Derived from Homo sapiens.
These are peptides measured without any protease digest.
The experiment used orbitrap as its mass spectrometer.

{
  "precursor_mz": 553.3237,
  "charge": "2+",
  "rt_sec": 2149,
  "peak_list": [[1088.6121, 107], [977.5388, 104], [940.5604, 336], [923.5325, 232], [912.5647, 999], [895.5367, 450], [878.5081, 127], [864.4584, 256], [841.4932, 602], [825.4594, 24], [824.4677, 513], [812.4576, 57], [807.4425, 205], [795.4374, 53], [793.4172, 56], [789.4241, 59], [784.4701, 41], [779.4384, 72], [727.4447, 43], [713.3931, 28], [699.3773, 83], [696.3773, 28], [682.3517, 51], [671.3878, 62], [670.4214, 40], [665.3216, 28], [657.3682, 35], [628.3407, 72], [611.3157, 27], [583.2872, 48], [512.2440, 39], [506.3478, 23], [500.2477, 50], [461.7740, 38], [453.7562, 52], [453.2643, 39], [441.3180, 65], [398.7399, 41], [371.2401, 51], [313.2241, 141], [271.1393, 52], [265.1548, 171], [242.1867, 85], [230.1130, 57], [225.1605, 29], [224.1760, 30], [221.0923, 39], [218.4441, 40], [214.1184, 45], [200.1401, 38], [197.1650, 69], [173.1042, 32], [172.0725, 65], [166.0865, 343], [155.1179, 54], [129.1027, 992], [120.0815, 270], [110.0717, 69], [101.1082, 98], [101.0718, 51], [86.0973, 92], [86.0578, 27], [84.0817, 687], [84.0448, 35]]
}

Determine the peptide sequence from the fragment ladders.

The neutral mass of the precursor (m/z 553.3237, 2+) is 1104.633 Da.

y series | from C-terminus | start H2O + H+ (19.018):
y1 166.0865: +147.0687 = F
y2 265.1548: +99.0683 = V
y(n) 665.3216: +400.1668 = an unread stretch
y(n) 793.4172: +128.0956 = K
y(n) 864.4584: +71.0412 = A
y(n) 977.5388: +113.0804 = L/I
MH+ - last y ion: 128.10 = K

Reading the b ions from the N-terminus, with a proton (1.007) as the start:
b2 242.1867: +241.1794 = a gap (could be K + L/I, in either order)
b3 313.2241: +71.0374 = A
b4 441.3180: +128.0939 = K
b6 670.4214: +229.1034 = a gap (could be Q + T, in either order)
b7 727.4447: +57.0233 = G
b8 841.4932: +114.0485 = N
b9 940.5604: +99.0672 = V
From the last b ion up to MH+ less water: 147.07 = F

The steps fix KLAK[229.1034 Da]GNVF, where a mass stands for residues that they leave open. Leu and Ile weigh the same, so both are written L.

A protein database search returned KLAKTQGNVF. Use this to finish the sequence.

TQ weighs 229.106, for the gap of 229.1034.
Peptide mass: 1104.629 Da (calculated).

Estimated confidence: confident
Fragment ions: 84.0448 immonium Q-17; 84.0817 immonium K-17; 86.0973 immonium L/I; 101.0718 immonium Q; 101.1082 a1; 120.0815 immonium F; 166.0865 y1; 172.0725 internal GN; 200.1401 internal AK; 214.1184 internal NV; 224.1760 b2-18; 225.1605 b2-17; 230.1130 internal TQ; 242.1867 b2; 265.1548 y2; 271.1393 internal GNV; 313.2241 b3; 441.3180 b4; 461.7740 b9-18(2+); 665.3216 y6; 670.4214 b6; 727.4447 b7; 793.4172 y7; 824.4677 b8-17; 841.4932 b8; 864.4584 y8; 912.5647 a9; 923.5325 b9-17; 940.5604 b9; 977.5388 y9